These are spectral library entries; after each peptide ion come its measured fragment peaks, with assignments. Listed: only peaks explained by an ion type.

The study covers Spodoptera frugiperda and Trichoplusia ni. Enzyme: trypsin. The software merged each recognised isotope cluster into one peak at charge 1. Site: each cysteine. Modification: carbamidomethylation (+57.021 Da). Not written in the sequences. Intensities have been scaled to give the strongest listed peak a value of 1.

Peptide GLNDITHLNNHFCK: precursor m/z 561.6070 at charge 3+
<peaks>
120.081 0.019 immonium F
129.102 0.041 y(1)-H2O
143.118 0.865 a(2)
147.113 0.052 y(1)
171.113 0.114 b(2)
230.077 0.114 ND internal
239.114 0.042 TH internal
307.144 0.154 y(2)
454.215 0.122 y(3)
535.255 0.150 y(8) 2+
591.274 0.043 y(4)
705.325 0.097 y(5)
819.365 0.214 y(6)
932.441 0.138 y(7)
1069.508 0.138 y(8)
1170.551 0.494 y(9)
1283.632 0.208 y(10)
1398.658 0.215 y(11)
1495.674 0.319 y(12)-NH3
1512.707 1.000 y(12)
</peaks>
Match confidence: 99%

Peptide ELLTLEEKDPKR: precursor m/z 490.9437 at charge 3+
<peaks>
175.119 0.228 y(1)
200.637 0.537 y(3) 2+
215.139 0.795 a(2)
243.135 0.239 b(2)
259.092 0.052 EE internal
303.214 0.076 y(2)
322.194 0.055 y(5) 2+
386.718 0.061 y(6) 2+
400.267 0.738 y(3)
451.245 0.179 y(7) 2+
502.213 0.054 EEKD internal
515.296 0.069 y(4)
614.854 0.349 y(10) 2+
643.387 0.197 y(5)
772.429 0.280 y(6)
883.465 0.376 y(7)-H2O
901.477 0.385 y(7)
1014.558 0.847 y(8)
1115.610 1.000 y(9)
</peaks>
Match confidence: 99%

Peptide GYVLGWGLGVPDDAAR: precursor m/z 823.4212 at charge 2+
<peaks>
136.076 0.073 immonium Y
159.090 0.063 immonium W
175.119 0.055 y(1)
193.098 0.102 a(2)
221.093 0.352 b(2)
317.195 0.214 y(3)
320.160 0.367 b(3)
432.221 0.228 y(4)
490.263 0.053 b(5)
644.298 0.789 y(6)
676.355 0.083 b(6)
743.373 0.072 y(7)
800.391 0.855 y(8)
913.476 0.404 y(9)
970.493 1.000 y(10)
1156.575 0.536 y(11)
1213.606 0.794 y(12)
1326.671 0.091 y(13)
</peaks>
Match confidence: 99%

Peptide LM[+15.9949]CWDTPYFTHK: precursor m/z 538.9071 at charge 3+
<peaks>
120.081 0.231 immonium F
129.102 0.098 y(1)-H2O
136.076 0.431 immonium Y
147.112 0.086 y(1)
159.092 0.134 immonium W
261.127 0.114 b(2)
284.172 0.254 y(2)
462.144 0.102 CWD internal
532.288 0.404 y(4)
695.351 0.343 y(5)
792.405 1.000 y(6)
</peaks>
Match confidence: 99%

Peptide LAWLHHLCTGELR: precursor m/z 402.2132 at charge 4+
<peaks>
133.042 0.089 immonium C(cam)
157.134 0.398 a(2)
158.093 0.074 y(1)-NH3
159.092 0.415 immonium W
175.119 0.544 y(1)
185.129 0.266 b(2)
223.156 0.080 LH-CO internal
230.130 0.239 AW-CO internal
251.150 0.378 LH internal
258.124 0.127 AW internal
271.176 0.099 y(2)-NH3
275.127 0.325 HH internal
288.203 1.000 y(2)
399.235 0.101 y(3)-H2O
417.250 0.420 y(3)
456.265 0.081 y(4)-H2O
474.268 0.540 y(4)
493.251 0.233 y(8) 2+
561.774 0.078 y(9) 2+
575.316 0.428 y(5)
618.325 0.099 y(10) 2+
735.349 0.338 y(6)
758.414 0.139 b(6)
848.429 0.364 y(7)
985.489 0.331 y(8)
</peaks>
Match confidence: 99%